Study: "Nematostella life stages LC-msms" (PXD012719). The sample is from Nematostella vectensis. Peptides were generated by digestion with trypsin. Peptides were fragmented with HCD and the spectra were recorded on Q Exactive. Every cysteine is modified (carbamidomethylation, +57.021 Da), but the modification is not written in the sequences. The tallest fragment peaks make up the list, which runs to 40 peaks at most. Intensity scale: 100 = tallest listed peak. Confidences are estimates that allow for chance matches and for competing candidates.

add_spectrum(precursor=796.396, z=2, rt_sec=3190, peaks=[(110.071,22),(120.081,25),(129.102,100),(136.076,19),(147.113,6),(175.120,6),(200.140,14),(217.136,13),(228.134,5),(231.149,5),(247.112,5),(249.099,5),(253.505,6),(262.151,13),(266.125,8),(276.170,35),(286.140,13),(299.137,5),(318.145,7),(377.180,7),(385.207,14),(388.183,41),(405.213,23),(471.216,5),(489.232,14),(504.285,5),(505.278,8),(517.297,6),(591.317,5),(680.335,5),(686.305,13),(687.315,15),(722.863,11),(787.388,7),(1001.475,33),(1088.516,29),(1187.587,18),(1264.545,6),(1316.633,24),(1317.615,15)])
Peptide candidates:
1. FKEVSPEEEELQK, probability 99%
Cleavages seen: 8 of 12 | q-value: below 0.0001 | From protein: CAP-Gly domain-containing protein (NEMVEDRAFT_v1g186704, A7S7S7) | Precursor neutral mass: 1590.777 Da | Residues the ladder does not order: P6-E9, E10-L11
Matched peaks:
- immonium F, 120.081
- y1-H2O, 129.102
- y1, 147.113
- b2, 276.170
- b3-NH3, 388.183
- b3, 405.213
- b4, 504.285
- y4, 517.297
- b5, 591.317
- y12++, 722.863
- p-H2O++, 787.388
- y8, 1001.475
- y9, 1088.516
- y10, 1187.587
- y11, 1316.633
- b11, 1317.615